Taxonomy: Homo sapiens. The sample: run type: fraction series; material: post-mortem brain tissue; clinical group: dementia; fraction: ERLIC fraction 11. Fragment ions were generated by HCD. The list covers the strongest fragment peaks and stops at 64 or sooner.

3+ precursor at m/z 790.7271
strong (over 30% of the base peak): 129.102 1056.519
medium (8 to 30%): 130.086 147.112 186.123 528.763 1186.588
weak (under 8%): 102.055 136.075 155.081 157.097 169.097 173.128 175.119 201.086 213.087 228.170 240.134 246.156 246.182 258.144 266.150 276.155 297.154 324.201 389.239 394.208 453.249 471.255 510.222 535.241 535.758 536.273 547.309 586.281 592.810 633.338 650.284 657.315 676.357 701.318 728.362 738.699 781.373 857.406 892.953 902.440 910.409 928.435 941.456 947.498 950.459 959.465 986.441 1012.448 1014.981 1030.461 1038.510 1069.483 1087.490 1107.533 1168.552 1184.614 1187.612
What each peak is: 147.112 -> y1 +K | 276.155 -> y2 +E | 389.239 -> y3 +L | 547.309 -> y5 +GT | 902.440 -> y8 +PEE | 959.465 -> y9 +G | 1056.519 -> y10 +P | 528.763 -> y10++ | 1184.614 -> y11 +K | 592.810 -> y11++ | 892.953 -> y17++ | 950.459 -> y18++ +D | 1014.981 -> y19++ +E | 1107.533 -> y21++ +GK | 738.699 -> y21+++ | 157.097 -> b2 +GV | 471.255 -> b5 +GKE | 586.281 -> b6 +D | 657.315 -> b7 +A | 728.362 -> b8 +A | 986.441 -> b10 +EE | 1087.490 -> b11 +T | 130.086 -> y1-NH3 | 258.144 -> y2-H2O | 941.456 -> y9-H2O | 1038.510 -> y10-H2O | 633.338 -> y12-H2O++ | 324.201 -> b4-H2O | 453.249 -> b5-H2O | 1069.483 -> b11-H2O | 535.241 -> b11-H2O++ | 1168.552 -> b12-H2O | 129.102 -> a2 | 186.123 -> a3 | 155.081 -> PG internal | 201.086 -> AE internal | 228.170 -> VK internal | 102.055 -> Imm-E
Suggested sequence: GVGKEDAAEETVKPGPEEGTLEK [0.99]
Calculated monoisotopic mass: 2369.1598 Da; Mass error: -0.1 ppm; Intensity explained: 79%; Bonds covered: 16 of 22